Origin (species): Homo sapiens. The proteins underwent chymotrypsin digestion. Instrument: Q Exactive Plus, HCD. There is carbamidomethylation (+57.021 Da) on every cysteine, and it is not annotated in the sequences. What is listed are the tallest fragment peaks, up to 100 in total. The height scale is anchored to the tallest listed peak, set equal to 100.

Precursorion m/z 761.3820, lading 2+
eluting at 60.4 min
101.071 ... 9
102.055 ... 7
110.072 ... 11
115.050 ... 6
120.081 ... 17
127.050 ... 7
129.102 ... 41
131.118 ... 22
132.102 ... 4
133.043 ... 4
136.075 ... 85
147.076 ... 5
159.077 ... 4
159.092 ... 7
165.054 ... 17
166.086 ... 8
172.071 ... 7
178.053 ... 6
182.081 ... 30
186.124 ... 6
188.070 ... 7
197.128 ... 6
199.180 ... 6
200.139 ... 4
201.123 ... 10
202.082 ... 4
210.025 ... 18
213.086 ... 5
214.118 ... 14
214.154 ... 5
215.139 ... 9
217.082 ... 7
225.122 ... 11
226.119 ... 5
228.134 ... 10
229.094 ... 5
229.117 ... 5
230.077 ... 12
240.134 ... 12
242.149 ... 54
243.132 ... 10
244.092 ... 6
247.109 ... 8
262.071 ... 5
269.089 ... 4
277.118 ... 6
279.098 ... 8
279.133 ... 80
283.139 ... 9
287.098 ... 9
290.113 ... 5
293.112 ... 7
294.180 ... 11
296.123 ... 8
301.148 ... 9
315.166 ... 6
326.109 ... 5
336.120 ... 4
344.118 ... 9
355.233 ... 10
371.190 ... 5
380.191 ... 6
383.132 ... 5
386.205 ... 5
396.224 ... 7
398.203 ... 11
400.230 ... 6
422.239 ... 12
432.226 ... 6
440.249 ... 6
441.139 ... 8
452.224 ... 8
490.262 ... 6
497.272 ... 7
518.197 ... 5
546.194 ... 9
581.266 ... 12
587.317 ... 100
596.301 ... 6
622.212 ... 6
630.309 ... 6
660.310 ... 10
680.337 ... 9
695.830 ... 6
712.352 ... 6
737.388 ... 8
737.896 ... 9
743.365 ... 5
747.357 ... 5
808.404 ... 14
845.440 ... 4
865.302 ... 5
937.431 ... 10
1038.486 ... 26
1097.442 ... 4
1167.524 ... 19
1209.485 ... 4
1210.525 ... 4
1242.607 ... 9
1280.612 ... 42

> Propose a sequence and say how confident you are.
LQLETEQVERNY 0.99

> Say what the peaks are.
101.071	Imm-Q
102.055	Imm-E
136.075	Imm-Y
182.081	y1
214.154	a2
225.122	b2-NH3
242.149	b2
279.098	y2-NH3
296.123	y2
355.233	b3
371.190	int. QLE
452.224	y3
581.266	y4
680.337	y5
695.830	y11-H2O(2+)
937.431	y7
1038.486	y8
1167.524	y9
1280.612	y10